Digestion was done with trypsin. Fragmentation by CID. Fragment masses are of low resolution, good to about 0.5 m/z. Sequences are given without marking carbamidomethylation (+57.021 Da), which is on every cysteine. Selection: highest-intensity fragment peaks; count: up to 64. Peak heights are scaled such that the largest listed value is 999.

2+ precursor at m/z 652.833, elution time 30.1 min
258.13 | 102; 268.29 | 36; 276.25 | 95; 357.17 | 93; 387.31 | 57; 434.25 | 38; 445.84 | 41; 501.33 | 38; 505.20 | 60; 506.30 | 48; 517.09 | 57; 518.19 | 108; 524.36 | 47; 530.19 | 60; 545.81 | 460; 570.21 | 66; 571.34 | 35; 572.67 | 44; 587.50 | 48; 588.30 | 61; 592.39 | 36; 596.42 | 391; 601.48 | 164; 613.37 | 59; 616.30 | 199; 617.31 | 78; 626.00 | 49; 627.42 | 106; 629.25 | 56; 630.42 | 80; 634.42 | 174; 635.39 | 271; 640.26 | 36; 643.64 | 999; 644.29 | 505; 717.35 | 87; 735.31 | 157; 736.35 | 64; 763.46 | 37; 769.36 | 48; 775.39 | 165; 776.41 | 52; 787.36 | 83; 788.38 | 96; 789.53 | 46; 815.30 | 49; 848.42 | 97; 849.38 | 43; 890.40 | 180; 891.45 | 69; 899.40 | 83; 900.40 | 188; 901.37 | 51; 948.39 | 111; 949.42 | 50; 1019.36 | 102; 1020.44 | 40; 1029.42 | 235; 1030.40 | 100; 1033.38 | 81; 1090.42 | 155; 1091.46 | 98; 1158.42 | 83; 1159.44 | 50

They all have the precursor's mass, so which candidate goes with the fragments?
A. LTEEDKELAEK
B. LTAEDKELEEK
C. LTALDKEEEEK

Answer: B
Count of matched b and y ions: 8 for A, 14 for B and 8 for C.

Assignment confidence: 99%
Labelled peaks: 258.13 is a_3+; 276.25 is y_2+; 445.84 is y_7++; 518.19 is y_4+; 530.19 is b_5+; 545.81 is y_9++; 596.42 is y_10++; 629.25 is y_5-H2O+; 640.26 is b_6-H2O+; 643.64 is p-H2O++; 769.36 is b_7-H2O+; 775.39 is y_6+; 776.41 is y_6+ 13C; 787.36 is b_7+; 890.40 is y_7+; 891.45 is y_7+ 13C; 900.40 is b_8+; 901.37 is b_8+ 13C; 1019.36 is y_8+; 1020.44 is y_8+ 13C; 1029.42 is b_9+; 1030.40 is b_9+ 13C; 1090.42 is y_9+; 1091.46 is y_9+ 13C; 1158.42 is b_10+; 1159.44 is b_10+ 13C